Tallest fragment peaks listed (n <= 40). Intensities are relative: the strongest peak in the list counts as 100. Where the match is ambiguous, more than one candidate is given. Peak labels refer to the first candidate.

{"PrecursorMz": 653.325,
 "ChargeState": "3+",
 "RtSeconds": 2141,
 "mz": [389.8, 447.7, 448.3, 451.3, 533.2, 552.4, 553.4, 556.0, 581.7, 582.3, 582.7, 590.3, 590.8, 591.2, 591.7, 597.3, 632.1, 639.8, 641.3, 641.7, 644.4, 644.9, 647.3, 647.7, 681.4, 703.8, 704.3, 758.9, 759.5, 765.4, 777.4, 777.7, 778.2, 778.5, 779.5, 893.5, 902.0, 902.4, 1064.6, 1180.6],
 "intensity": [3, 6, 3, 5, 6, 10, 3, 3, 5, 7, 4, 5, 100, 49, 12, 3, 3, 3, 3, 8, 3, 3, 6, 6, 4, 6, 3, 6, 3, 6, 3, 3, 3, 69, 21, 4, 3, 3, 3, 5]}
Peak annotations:
  451.3 y1 +K[TMTpro]
  552.4 y2 +T
  681.4 y3 +E
  778.5 y4 +P
  389.8 y4++
  893.5 y5 +D
  1064.6 y7 +GN
  597.3 y8++ +E
  765.4 b3 +[TMTpro]-YC[Carbamidomethyl]H
  1180.6 b7
  590.8 b7++
  703.8 b9++ +PE
  553.4 y2 13C
  779.5 y4 13C
What it could be:
1) [TMTpro]-YC[Carbamidomethyl]HEGNDPETK[TMTpro] [99%]
Mods: a TMTpro tag on the N-terminus, carbamidomethylation on C2 and a TMTpro tag on K11; Molecular formula: C71[13C]14H130N18[15N]4O28S; Calculated monoisotopic mass: 1956.9497 Da; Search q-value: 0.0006; Species: Macaca mulatta; Cleavage: one end was not made by the enzyme

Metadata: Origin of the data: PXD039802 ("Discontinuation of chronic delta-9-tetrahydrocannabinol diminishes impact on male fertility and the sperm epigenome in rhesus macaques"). The sample material stems from Macaca mulatta. Proteins were subjected to digestion with trypsin. The peptides were measured on Orbitrap Fusion. Low-resolution MS/MS; allow 0.5 m/z on fragment masses.